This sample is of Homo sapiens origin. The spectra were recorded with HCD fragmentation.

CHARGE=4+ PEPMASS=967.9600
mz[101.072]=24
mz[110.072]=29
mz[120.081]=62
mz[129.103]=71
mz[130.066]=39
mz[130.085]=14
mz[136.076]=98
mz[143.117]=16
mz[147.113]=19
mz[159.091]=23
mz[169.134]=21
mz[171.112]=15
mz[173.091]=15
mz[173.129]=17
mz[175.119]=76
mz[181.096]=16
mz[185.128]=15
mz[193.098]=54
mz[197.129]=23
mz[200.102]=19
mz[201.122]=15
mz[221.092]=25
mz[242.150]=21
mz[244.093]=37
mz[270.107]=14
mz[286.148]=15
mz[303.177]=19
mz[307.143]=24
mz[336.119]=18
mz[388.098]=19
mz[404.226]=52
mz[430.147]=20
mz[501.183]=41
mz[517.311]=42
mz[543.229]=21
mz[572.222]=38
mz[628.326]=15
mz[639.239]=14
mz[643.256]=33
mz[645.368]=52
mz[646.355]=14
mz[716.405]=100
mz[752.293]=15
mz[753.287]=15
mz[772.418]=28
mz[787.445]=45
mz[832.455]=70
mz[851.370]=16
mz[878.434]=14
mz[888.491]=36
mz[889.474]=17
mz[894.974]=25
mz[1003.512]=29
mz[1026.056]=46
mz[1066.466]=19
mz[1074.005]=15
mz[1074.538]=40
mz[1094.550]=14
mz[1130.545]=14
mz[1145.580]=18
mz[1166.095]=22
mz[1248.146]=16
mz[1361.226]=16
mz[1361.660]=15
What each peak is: 101.072: imm. Q; 136.076: imm. Y; 159.091: imm. W; 175.119: y1; 286.148: y2-NH3; 303.177: y2; 336.119: YDG internal; 404.226: y3; 517.311: y4; 645.368: y5; 716.405: y6; 787.445: y7; 888.491: y8; 894.974: y16^2; 1003.512: y9; 1074.538: y10; 1145.580: y11; 1166.095: y21^2; 1361.660: y24^2
Match: [Carbamyl]-YDQYAYDGKDYIALNEDLRSWTAADTAAQITQR 90%
Formula: C169H250N46O59
Calculated monoisotopic mass: 3867.7976 Da
Error: +3.4 ppm
Intensity explained: 40%
Measured neutral mass: 3867.811 Da
Order taken from the database: Y1-K9, D10-I12, A13-D17, L18-T22